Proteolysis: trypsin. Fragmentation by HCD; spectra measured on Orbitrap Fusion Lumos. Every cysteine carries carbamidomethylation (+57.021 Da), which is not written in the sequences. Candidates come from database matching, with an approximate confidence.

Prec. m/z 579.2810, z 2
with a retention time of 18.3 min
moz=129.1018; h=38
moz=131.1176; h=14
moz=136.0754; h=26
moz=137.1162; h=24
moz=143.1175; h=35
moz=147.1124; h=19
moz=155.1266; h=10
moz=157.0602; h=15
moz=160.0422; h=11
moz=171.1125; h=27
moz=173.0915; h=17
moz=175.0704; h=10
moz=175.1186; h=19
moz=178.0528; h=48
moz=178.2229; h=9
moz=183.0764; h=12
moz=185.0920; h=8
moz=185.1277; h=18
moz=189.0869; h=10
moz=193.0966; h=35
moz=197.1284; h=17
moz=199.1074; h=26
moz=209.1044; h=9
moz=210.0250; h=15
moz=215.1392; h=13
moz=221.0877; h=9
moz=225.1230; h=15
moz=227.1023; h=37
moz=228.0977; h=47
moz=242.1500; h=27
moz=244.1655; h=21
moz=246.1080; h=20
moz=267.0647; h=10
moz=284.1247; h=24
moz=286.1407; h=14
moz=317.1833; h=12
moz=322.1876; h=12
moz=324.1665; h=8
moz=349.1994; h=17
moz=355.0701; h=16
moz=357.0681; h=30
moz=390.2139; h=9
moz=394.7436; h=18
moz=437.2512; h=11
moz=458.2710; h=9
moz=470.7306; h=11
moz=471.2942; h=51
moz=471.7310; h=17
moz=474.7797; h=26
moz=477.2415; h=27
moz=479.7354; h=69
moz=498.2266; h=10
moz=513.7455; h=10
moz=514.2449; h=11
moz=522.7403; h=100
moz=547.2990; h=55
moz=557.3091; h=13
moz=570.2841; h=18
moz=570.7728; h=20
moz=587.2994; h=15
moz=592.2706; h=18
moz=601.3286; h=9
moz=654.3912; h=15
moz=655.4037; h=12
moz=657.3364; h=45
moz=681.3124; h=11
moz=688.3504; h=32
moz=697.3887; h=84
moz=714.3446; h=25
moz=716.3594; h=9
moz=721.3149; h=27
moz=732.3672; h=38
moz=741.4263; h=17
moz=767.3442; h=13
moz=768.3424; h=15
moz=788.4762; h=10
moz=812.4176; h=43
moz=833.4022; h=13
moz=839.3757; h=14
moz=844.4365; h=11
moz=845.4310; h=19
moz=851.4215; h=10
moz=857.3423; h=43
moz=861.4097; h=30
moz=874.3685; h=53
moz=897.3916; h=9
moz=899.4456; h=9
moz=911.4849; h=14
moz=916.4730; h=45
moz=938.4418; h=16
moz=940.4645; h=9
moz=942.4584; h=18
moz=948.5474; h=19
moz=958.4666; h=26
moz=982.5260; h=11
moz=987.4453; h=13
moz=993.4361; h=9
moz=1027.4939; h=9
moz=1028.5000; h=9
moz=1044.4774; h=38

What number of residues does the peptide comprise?
It has 10 residues.

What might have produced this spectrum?
  LGIH(+15.99)EDSTNR (90%)

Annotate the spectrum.
175.1186 (y1 +R), 390.2139 (y3 +TN), 477.2415 (y4 +S), 592.2706 (y5 +D), 721.3149 (y6 +E), 874.3685 (y7 +H(+15.99)), 987.4453 (y8 +I), 1044.4774 (y9 +G), 522.7403 (y9(2+)), 171.1125 (b2 +LG), 437.2512 (b4 +IH(+15.99)), 681.3124 (b6 +ED), 768.3424 (b7 +S), 857.3423 (y7-17), 143.1175 (a2), 570.2841 (parent-18(2+)), 570.7728 (parent-17(2+)), 324.1665 (int GIH(+15.99))